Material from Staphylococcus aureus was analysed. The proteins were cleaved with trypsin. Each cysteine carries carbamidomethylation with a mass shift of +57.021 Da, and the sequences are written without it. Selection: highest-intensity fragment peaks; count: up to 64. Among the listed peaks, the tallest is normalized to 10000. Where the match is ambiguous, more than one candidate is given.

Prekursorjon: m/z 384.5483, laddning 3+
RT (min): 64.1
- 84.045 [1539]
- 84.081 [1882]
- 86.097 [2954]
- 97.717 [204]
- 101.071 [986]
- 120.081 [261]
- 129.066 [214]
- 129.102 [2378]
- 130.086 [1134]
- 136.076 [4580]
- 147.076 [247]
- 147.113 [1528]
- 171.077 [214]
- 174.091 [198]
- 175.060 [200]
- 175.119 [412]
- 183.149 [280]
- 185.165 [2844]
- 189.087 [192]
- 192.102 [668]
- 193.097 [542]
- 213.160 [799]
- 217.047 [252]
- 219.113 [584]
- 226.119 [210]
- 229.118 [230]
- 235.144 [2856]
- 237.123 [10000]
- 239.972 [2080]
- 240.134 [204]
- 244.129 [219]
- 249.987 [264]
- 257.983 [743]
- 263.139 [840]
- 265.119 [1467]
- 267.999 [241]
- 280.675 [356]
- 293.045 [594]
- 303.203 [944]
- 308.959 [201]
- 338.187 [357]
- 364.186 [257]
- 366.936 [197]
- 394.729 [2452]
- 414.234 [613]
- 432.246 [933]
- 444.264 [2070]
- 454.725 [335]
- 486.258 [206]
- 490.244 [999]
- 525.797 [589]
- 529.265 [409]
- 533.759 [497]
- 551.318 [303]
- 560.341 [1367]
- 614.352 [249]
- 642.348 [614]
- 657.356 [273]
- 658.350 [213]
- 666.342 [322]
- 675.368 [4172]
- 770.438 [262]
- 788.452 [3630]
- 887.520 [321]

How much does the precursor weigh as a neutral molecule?
(m/z − 1.00728) × 3 = 1150.623 Da.

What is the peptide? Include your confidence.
{"TYVLDKEGVK": 0.99}

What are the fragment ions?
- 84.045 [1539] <immonium E-H2O>
- 84.081 [1882] <immonium K-NH3>
- 86.097 [2954] <immonium L/I>
- 97.717 [204] <none>
- 101.071 [986] <none>
- 120.081 [261] <none>
- 129.066 [214] <none>
- 129.102 [2378] <y1-H2O>
- 130.086 [1134] <y1-NH3>
- 136.076 [4580] <immonium Y>
- 147.076 [247] <none>
- 147.113 [1528] <y1>
- 171.077 [214] <none>
- 174.091 [198] <none>
- 175.060 [200] <none>
- 175.119 [412] <none>
- 183.149 [280] <none>
- 185.165 [2844] <VL-CO internal>
- 189.087 [192] <none>
- 192.102 [668] <none>
- 193.097 [542] <none>
- 213.160 [799] <VL internal>
- 217.047 [252] <none>
- 219.113 [584] <none>
- 226.119 [210] <none>
- 229.118 [230] <LD internal>
- 235.144 [2856] <YV-CO internal>
- 237.123 [10000] <a2>
- 239.972 [2080] <none>
- 240.134 [204] <none>
- 244.129 [219] <DK internal>
- 249.987 [264] <none>
- 257.983 [743] <none>
- 263.139 [840] <YV internal>
- 265.119 [1467] <b2>
- 267.999 [241] <none>
- 280.675 [356] <y5++>
- 293.045 [594] <none>
- 303.203 [944] <y3>
- 308.959 [201] <none>
- 338.187 [357] <y6++>
- 364.186 [257] <b3>
- 366.936 [197] <none>
- 394.729 [2452] <y7++>
- 414.234 [613] <y4-H2O>
- 432.246 [933] <y4>
- 444.264 [2070] <y8++>
- 454.725 [335] <none>
- 486.258 [206] <LDKE internal>
- 490.244 [999] <none>
- 525.797 [589] <y9++>
- 529.265 [409] <none>
- 533.759 [497] <none>
- 551.318 [303] <none>
- 560.341 [1367] <y5>
- 614.352 [249] <none>
- 642.348 [614] <none>
- 657.356 [273] <y6-H2O>
- 658.350 [213] <none>
- 666.342 [322] <none>
- 675.368 [4172] <y6>
- 770.438 [262] <y7-H2O>
- 788.452 [3630] <y7>
- 887.520 [321] <y8>

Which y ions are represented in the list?
y1, y3, y4, y5, y6, y7, y8 and y9.

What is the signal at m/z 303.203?
The peak at m/z 303.203 belongs to y3, i.e. the last 3 residues (GVK), charge 1+.

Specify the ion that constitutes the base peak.
m/z 237.123 is identified as a2, representing the first 2 residues (TY), charge 1+, minus CO.

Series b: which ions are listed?
b2 and b3.